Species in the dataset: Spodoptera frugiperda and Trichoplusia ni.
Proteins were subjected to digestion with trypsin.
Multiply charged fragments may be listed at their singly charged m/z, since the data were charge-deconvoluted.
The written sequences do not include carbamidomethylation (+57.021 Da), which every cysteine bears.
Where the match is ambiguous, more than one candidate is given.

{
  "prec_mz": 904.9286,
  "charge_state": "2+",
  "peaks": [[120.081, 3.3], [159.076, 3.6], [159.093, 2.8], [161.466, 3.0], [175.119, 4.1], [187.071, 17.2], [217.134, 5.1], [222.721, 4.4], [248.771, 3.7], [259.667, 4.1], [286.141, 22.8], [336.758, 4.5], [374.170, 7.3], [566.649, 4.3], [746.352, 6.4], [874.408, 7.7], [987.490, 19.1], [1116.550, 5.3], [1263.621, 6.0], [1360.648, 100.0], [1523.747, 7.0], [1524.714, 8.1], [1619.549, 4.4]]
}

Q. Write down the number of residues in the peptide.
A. It has 15 residues.

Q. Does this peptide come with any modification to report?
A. Modifications to report: none.

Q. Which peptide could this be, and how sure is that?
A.
  DAVYPFELQAYSSYR (firm, 99%)

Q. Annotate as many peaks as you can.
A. imm F at 120.08 | a2+ at 159.08 | y1+ at 175.12 | b2+ at 187.07 | b3+ at 286.14 | int PFE at 374.17 | y6+ at 746.35 | y7+ at 874.41 | y8+ at 987.49 | y9+ at 1116.55 | y10+ at 1263.62 | y11+ at 1360.65 | y12+ at 1523.75

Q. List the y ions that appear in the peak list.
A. y1, y6, y7, y8, y9, y10, y11 and y12.

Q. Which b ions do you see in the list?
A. b2 and b3.

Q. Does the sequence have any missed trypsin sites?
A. Missed cleavages: none.